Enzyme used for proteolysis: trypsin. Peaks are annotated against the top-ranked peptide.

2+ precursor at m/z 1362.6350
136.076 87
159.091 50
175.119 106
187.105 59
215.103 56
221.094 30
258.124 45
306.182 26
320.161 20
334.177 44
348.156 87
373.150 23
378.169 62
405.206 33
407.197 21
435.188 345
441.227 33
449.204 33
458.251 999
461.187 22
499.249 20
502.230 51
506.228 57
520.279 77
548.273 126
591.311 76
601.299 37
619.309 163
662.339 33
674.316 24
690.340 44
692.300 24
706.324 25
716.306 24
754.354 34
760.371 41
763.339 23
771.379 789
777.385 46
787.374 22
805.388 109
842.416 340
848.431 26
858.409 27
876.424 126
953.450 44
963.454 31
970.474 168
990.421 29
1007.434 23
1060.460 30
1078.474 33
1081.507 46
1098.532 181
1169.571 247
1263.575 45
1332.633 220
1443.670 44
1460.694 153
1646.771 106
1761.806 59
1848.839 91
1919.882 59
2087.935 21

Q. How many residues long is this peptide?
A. 23 residues.

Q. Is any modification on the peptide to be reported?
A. Yes. The peptide carries the following: deamidation on N10.

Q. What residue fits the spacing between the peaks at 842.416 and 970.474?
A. Taking the difference yields 128.058, in agreement with glutamine (Q), residue mass 128.059.

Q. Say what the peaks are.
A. 175.12 y1, 458.25 y3, 771.38 y6, 842.42 y7, 970.47 y8, 1098.53 y9, 1169.57 y10, 1332.63 y11, 1460.69 y12, 1646.77 y13, 1761.81 y14, 1848.84 y15, 1919.88 y16, 215.10 b2, 378.17 b3, 435.19 b4, 548.27 b5, 619.31 b6, 805.39 b7, 876.42 b8, 963.45 b9, 441.23 y3-NH3, 754.35 y6-NH3, 953.45 y8-NH3, 1081.51 y9-NH3, 1443.67 y12-NH3, 2087.94 y17-H2O, 601.30 b6-H2O, 787.37 b7-H2O, 858.41 b8-H2O, 187.11 a2, 520.28 a5, 591.31 a6, 848.43 a8, 221.09 internal-YG, 258.12 internal-AW, 320.16 internal-VYG, 334.18 internal-YGI, 136.08 imm. Y, 159.09 imm. W

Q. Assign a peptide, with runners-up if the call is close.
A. DVYGIAWASN[+0.9840]WQYAQQAPTDPWR
Estimated confidence: fairly high
Competing matches: -

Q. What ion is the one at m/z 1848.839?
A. Ion y15 is the peak at m/z 1848.839: the last 15 residues (SNWQYAQQAPTDPWR), charge 1+.